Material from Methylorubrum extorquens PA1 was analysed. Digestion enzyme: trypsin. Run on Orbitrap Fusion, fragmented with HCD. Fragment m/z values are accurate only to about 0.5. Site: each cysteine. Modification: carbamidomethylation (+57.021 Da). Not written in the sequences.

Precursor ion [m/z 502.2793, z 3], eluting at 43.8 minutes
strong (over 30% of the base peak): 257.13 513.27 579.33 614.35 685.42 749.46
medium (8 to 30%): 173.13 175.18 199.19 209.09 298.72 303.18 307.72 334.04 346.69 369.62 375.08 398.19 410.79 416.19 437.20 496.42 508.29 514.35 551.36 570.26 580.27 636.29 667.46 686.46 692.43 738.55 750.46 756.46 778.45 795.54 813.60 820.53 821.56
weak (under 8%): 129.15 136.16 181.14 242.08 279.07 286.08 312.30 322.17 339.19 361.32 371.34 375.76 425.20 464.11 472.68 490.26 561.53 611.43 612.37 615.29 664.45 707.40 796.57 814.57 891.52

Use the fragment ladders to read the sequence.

The precursor m/z of 502.2793 at charge 3+ translates to a neutral mass of 1503.816 Da.

y series, reading in from the C-terminus, initial value water plus a proton (19.018):
y1 175.18: +156.16 = R
y2 303.18: +128.00 = K/Q
y3 416.19: +113.01 = L/I
y4 513.27: +97.08 = P
y5 614.35: +101.08 = T
y6 685.42: +71.07 = A
y7 756.46: +71.04 = A
y8 813.60: +57.14 = G
Spacing between the final y ion and MH+: 691.22 = an unassigned stretch

The b ions, taken from the N-terminus, build up from a proton (1.007):
b2 209.09: +208.08 = a gap consistent with A + H
b3 322.17: +113.08 = L/I
b4 437.20: +115.03 = D
b5 508.29: +71.09 = A
b6 579.33: +71.04 = A
b7 692.43: +113.10 = L/I
b8 749.46: +57.03 = G
b9 820.53: +71.07 = A
b10 891.52: +70.99 = A

Sequence with mass gaps: [208.08]LDAALGAATPL(K/Q)R. L stands for leucine or isoleucine, which have the same mass.

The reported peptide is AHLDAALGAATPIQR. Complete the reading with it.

208.08: AH, 208.096 by calculation
Peptide mass: 1503.816 Da (calculated).

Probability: 99%
Labelled peaks:
175.18	y1
303.18	y2
416.19	y3
513.27	y4
257.13	y4++
614.35	y5
307.72	y5++
685.42	y6
756.46	y7
813.60	y8
209.09	b2
322.17	b3
437.20	b4
508.29	b5
579.33	b6
692.43	b7
346.69	b7++
749.46	b8
820.53	b9
410.79	b9++
891.52	b10
667.46	y6-H2O
181.14	a2
551.36	a6
398.19	y3-H2O or y8-H2O++
514.35	y4 M+1
580.27	b6 M+1
615.29	y5 M+1
686.46	y6 M+1
750.46	b8 M+1
814.57	y8 M+1
821.56	b9 M+1